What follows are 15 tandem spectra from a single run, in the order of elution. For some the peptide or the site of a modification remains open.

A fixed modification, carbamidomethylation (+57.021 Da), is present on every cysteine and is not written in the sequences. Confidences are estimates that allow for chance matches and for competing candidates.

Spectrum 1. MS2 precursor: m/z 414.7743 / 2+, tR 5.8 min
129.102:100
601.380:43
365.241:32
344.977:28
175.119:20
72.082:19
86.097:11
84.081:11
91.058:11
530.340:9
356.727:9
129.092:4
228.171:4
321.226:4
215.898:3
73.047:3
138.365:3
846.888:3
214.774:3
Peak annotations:
- 175.119: y1
- 530.340: y4
- 601.380: y5
- 365.241: y6++
- 228.171: b2
- 356.727: y6-NH3++
- 72.082: V immonium
- 84.081: K-NH3 immonium
- 86.097: L/I immonium
Proposed peptide: VKANLKR (85%); or other (15%)
Error: -0.1 ppm

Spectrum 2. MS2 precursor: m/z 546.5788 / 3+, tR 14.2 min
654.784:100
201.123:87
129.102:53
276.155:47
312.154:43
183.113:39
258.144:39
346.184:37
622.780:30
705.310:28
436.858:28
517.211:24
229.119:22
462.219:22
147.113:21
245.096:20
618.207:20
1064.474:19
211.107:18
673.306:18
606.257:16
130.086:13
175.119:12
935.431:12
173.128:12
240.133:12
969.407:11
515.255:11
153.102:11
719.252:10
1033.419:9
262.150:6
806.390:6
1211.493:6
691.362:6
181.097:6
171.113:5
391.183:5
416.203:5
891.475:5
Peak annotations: nothing assigned
Proposed peptide: unassigned

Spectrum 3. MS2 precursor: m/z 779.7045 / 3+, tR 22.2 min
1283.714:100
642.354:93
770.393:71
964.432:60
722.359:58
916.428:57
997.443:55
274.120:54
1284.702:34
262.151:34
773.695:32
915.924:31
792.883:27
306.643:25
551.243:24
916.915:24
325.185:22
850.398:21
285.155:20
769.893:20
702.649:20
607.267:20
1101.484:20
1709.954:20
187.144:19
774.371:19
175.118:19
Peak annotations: nothing assigned
Proposed peptide: no confident match

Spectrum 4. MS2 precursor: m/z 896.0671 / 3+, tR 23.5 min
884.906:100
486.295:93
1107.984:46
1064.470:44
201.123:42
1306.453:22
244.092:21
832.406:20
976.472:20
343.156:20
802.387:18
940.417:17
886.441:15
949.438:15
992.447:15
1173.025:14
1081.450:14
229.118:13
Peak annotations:
- 802.387: y8
- 976.472: y10
- 884.906: y18++
- 992.447: y20++
- 1064.470: y22++
- 1107.984: y23++
- 229.118: b2
- 343.156: b3
- 940.417: y19-NH3++
- 201.123: a2
- 244.092: int. NE
Proposed peptide: DLNESGSSQPAAAEESHSSPTQGANSK (90%)
Error: +1.7 ppm

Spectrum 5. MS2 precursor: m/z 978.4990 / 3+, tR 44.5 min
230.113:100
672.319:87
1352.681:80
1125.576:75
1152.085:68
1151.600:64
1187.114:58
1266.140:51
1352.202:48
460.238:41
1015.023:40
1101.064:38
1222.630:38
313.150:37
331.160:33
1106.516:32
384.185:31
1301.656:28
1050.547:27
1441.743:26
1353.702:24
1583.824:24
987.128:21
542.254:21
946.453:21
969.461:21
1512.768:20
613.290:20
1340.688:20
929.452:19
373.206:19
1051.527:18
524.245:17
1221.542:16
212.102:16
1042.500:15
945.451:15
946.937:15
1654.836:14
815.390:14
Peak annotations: nothing assigned
Proposed peptide: unassigned

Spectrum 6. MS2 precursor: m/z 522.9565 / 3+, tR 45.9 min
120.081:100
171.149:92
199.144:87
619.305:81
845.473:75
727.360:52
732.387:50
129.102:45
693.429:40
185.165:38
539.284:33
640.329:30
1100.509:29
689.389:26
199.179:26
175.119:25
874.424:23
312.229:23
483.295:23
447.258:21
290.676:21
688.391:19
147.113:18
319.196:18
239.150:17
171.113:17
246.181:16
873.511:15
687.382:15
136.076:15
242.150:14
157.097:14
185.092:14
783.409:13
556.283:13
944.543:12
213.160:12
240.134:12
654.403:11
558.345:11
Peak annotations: nothing assigned
Proposed peptide: unassigned

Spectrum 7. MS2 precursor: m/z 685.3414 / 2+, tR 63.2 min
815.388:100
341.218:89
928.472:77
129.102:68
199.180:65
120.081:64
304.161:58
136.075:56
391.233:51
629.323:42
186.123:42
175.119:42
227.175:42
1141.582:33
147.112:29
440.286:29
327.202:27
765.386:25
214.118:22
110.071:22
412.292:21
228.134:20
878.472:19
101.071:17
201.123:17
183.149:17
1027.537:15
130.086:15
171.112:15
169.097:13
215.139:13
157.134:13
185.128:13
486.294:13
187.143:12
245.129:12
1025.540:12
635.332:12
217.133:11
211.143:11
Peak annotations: nothing assigned
Proposed peptide: unassigned

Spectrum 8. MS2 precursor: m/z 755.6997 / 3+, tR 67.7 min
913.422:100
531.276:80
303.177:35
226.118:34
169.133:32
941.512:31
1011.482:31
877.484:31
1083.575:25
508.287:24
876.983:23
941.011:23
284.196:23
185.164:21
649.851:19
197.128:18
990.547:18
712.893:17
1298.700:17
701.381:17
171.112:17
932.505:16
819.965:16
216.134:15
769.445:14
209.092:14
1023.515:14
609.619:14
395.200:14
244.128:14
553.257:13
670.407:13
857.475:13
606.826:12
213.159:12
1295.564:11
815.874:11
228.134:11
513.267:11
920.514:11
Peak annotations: nothing assigned
Proposed peptide: no reliable match

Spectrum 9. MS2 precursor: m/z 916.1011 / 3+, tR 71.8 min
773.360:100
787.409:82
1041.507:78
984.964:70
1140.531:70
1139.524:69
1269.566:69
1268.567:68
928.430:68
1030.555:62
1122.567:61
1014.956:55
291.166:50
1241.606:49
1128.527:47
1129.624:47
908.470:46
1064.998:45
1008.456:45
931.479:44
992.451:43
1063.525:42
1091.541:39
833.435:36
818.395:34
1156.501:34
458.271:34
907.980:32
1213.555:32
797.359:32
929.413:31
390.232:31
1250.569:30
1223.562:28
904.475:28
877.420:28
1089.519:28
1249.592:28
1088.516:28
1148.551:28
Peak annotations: nothing assigned
Proposed peptide: unidentified

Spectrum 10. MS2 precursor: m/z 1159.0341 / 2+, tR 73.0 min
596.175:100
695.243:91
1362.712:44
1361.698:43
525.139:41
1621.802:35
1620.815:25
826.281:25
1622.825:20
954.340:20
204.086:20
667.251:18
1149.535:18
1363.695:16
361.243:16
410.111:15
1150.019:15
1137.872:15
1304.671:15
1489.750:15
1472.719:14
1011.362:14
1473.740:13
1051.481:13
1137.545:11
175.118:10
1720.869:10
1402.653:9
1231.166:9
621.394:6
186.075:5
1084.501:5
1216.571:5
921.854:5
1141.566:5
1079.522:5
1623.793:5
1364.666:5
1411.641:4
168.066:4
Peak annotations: nothing assigned
Proposed peptide: unassigned

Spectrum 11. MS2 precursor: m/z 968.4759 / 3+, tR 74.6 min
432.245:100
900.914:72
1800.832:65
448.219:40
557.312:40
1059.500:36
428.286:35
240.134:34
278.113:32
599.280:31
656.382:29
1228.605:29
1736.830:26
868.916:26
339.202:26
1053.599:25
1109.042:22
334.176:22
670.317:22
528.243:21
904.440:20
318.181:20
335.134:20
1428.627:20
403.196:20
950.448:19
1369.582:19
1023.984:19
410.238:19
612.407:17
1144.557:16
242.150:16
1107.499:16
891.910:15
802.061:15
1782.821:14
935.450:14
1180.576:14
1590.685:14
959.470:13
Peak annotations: nothing assigned
Proposed peptide: unassigned

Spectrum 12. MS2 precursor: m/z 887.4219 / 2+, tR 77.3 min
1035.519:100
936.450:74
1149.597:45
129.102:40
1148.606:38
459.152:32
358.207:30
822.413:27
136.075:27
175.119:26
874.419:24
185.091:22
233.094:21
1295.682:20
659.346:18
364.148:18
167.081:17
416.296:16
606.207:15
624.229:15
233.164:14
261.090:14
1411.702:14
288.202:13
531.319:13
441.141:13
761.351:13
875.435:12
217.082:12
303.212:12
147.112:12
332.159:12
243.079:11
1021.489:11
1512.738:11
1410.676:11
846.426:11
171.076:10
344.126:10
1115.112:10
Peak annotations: nothing assigned
Proposed peptide: no confident match

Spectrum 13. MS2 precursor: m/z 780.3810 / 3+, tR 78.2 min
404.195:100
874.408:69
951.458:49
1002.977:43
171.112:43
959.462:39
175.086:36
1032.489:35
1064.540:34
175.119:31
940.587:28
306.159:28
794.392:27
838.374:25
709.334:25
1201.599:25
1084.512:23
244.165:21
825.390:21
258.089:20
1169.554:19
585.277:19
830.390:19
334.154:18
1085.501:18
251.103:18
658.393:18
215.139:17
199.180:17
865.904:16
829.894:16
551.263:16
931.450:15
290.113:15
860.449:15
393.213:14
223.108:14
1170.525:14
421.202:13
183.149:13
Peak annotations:
- 404.195: y3
- 551.263: y4
- 709.334: y6
- 838.374: y7
- 951.458: y8
- 1064.540: y9
- 1201.599: y10
- 794.392: y14++
- 874.408: y15++
- 959.462: y17++
- 1002.977: y18++
- 1084.512: y19++
- 171.112: b2
- 290.113: y2-NH3
- 1169.554: precursor++
- 223.108: int. YS-CO
- 251.103: int. YS
- 258.089: int. PC
Proposed peptide: VAYSGICGTDLHILEGTFPCK selected as M+1 (90%)

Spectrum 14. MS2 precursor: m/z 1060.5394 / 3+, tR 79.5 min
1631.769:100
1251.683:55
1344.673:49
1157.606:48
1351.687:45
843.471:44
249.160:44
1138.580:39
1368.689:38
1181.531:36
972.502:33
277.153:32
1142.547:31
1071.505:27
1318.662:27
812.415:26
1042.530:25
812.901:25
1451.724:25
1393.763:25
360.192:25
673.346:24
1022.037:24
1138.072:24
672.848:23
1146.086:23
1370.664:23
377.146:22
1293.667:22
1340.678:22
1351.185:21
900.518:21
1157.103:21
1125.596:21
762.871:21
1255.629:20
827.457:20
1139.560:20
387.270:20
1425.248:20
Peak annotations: nothing assigned
Proposed peptide: no reliable match

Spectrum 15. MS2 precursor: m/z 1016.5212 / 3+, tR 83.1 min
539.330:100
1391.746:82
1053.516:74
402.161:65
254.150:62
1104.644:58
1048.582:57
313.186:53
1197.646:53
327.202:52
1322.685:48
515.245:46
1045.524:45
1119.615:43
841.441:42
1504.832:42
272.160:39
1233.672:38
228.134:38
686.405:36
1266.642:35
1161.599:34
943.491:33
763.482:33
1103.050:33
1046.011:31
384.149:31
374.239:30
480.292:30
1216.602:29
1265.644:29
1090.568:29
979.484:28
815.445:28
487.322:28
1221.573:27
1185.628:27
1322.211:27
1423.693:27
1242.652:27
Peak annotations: nothing assigned
Proposed peptide: unidentified

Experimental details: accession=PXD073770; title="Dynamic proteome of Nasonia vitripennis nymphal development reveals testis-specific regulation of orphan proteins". The sample comes from Nasonia vitripennis. Proteins were digested with trypsin. MS instrument: Q Exactive HF.